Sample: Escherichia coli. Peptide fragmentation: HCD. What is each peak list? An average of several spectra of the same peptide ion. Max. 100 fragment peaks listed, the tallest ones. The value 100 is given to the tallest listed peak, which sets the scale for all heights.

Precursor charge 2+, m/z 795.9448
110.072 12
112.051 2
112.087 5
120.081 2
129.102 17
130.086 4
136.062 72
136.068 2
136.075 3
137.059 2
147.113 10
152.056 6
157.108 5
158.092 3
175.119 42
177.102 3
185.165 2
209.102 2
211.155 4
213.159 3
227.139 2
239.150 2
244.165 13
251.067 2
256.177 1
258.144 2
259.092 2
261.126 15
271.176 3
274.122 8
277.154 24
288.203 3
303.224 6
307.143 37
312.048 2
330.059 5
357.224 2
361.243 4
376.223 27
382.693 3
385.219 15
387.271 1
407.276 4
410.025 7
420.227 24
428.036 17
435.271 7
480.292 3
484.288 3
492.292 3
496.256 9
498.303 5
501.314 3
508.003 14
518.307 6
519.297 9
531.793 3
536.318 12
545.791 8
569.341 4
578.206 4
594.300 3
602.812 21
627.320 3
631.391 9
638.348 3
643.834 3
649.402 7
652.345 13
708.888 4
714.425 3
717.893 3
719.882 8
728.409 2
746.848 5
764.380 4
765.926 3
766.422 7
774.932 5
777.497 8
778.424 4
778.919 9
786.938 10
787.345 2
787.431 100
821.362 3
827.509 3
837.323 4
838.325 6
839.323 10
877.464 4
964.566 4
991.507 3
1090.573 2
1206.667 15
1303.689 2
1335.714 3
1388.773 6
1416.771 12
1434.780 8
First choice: RVEGGQHLNVNVLR, confident
Elemental formula: C67H115N25O20
Calculated monoisotopic mass: 1589.8750 Da
Cleavages seen: 11 of 13
Protein: Autonomous glycyl radical cofactor (grcA, P68066)
Order taken from the database: G4-Q6
Matched peaks: 175.119 [y1], 288.203 [y2], 387.271 [y3], 501.314 [y4], 714.425 [y6], 827.509 [y7], 964.566 [y8], 1206.667 [y11], 1335.714 [y12], 1434.780 [y13], 717.893 [y13++], 256.177 [b2], 385.219 [b3], 627.320 [b6], 764.380 [b7], 382.693 [b7++], 877.464 [b8], 991.507 [b9], 496.256 [b9++], 1090.573 [b10], 545.791 [b10++], 602.812 [b11++], 1303.689 [b12], 652.345 [b12++], 1416.771 [b13], 708.888 [b13++], 157.108 [y1-H2O], 158.092 [y1-NH3], 271.176 [y2-NH3], 484.288 [y4-NH3], 239.150 [b2-NH3], 594.300 [b11-NH3++], 643.834 [b12-NH3++], 357.224 [a3], 1388.773 [a13], 786.938 [precursor-H2O++], 787.431 [precursor-NH3++], 110.072 [imm H], 112.087 [imm R-NH3]